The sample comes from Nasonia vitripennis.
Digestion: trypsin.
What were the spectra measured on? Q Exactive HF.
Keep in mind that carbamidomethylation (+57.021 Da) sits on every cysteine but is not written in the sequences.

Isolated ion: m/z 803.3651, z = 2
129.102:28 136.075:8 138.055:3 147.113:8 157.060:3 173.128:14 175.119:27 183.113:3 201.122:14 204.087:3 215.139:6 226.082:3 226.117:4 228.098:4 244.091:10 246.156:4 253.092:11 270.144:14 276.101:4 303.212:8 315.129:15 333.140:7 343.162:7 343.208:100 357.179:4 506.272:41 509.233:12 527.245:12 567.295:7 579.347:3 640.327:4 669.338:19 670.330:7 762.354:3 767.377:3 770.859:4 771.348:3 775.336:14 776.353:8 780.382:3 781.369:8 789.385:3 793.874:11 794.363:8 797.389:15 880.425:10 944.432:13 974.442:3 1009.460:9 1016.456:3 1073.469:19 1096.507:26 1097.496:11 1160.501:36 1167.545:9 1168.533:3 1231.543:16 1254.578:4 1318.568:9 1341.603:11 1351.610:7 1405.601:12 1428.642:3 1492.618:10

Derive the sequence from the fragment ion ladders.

A precursor at m/z 803.3651 with charge 2+ means a neutral mass of 1604.716 Da.

The y-ion series, read from the C-terminus, with a start of 19.018 (water plus a proton):
y1 175.119: +156.101 = R
y2 246.156: +71.037 = A
y3 343.208: +97.052 = P
y4 506.272: +163.064 = Y
y5 669.338: +163.066 = Y
y6 797.389: +128.051 = Q
y7 944.432: +147.043 = M(+15.99)
y8 1073.469: +129.037 = E
y9 1160.501: +87.032 = S
y10 1231.543: +71.042 = A
y11 1318.568: +87.025 = S
y12 1405.601: +87.033 = S
y13 1492.618: +87.017 = S
The gap from the last y ion to the whole peptide (MH+) is 113.10, which corresponds to L/I

Matched to ISSSASEM(ox)QYYPAR, 1604.714 Da calc. The mass differences alone cannot distinguish L from I.

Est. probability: 99%
Marked peaks:
175.119: y1
246.156: y2
343.208: y3
506.272: y4
669.338: y5
797.389: y6
944.432: y7
1073.469: y8
1160.501: y9
1231.543: y10
1318.568: y11
1405.601: y12
1492.618: y13
201.122: b2
880.425: y7-CH4SO
1096.507: y9-CH4SO
1167.545: y10-CH4SO
1254.578: y11-CH4SO
1341.603: y12-CH4SO
1428.642: y13-CH4SO
183.113: b2-H2O
270.144: b3-H2O
357.179: b4-H2O
173.128: a2
794.363: precursor-H2O(2+)
276.101: int. M(ox)Q
333.140: int. SSSA
136.075: immonium Y